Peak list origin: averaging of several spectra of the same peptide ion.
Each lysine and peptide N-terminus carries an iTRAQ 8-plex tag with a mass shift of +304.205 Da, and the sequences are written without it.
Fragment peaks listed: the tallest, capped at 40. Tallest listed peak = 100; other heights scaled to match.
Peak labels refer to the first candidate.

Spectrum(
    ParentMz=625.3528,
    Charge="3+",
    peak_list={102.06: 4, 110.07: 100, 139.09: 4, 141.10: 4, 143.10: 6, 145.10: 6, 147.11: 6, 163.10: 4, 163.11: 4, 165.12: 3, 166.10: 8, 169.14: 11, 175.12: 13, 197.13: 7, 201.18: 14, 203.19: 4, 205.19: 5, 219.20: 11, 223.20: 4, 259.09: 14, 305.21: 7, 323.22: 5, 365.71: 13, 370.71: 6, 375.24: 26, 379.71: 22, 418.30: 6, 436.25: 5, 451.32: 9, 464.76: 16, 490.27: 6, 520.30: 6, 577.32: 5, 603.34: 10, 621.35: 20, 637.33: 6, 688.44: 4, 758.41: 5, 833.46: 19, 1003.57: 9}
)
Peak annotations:
* 175.12 = y1 +R
* 375.24 = y3 +TV
* 490.27 = y4 +N[Deamidated]
* 637.33 = y5 +F
* 833.46 = y7 +PV
* 1003.57 = y9 +GL
* 520.30 = b3 +GGT
* 621.35 = b4 +T
* 758.41 = b5 +H
* 379.71 = b5++
* 436.25 = b6++ +L
* 464.76 = b7++ +G
* 603.34 = b4-H2O
* 370.71 = b5-H2O++
* 169.14 = internal PV-CO
* 197.13 = internal PV
* 110.07 = immonium H
* 305.21 = cleaved tag
Suggested sequence: GGTTHLGLPVFN[Deamidated]TVR
P(correct): 99%
Mods: deamidation on N12; Formula: C77[13C]7H136N23[15N]O24; Calculated mass: 1873.0365 Da; Share of listed intensity explained: 67%; Backbone bonds with an ion: 10 of 14; Organism: Escherichia coli; Stretches of unproven order: G1-T3, P9-V10, T13-V14

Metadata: Taxonomy: Escherichia coli. The experiment used HCD for fragmentation.